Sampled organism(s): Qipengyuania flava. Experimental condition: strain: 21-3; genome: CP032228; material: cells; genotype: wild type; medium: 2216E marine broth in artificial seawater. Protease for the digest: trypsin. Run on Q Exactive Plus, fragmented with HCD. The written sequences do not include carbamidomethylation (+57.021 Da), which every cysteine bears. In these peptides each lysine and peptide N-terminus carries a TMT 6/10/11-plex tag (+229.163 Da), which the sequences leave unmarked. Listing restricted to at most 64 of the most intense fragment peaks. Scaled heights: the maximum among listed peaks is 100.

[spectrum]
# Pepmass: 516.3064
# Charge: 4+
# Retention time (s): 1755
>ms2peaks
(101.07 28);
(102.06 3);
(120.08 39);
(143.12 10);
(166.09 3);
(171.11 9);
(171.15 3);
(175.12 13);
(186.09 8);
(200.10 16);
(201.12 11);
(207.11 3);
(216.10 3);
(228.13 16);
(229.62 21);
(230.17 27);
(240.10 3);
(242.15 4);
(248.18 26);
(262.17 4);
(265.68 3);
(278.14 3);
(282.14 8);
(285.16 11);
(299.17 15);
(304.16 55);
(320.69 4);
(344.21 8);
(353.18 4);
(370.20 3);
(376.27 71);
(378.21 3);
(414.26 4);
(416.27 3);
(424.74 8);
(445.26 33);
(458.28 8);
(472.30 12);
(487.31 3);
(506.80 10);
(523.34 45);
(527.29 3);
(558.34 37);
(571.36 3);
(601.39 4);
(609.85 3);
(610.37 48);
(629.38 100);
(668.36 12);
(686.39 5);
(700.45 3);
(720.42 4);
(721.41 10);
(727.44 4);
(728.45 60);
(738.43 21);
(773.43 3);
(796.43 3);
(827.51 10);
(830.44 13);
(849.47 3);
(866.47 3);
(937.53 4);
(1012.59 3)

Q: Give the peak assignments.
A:
Imm-Q	101.07
Imm-F	120.08
AV-CO internal	143.12
AV internal	171.11
QG internal	186.09
AQ internal	200.10
QS internal	216.10
VQ internal	228.13
intact tag	230.17
GLA internal	242.15
y2²⁺	262.17
VQG internal	285.16
QGL internal	299.17
b1	344.21
QGLA internal	370.20
y1	376.27
y5-H2O²⁺	424.74
b2	445.26
y2	523.34
b3	558.34
a4	601.39
y3	610.37
b4	629.38
a5	700.45
y4-H2O	720.42
y4-NH3	721.41
b5	728.45
y4	738.43
b6	827.51
y5-NH3	849.47
y6	937.53
b8	1012.59

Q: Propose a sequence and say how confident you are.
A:
1. NTLAVVQGLAQQSFK: 99%

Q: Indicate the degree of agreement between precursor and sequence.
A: The expected m/z is 516.3070, making the error -1.1 ppm.

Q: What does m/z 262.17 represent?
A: The m/z 262.17 peak is y2²⁺, meaning the last 2 residues (FK), charge 2+.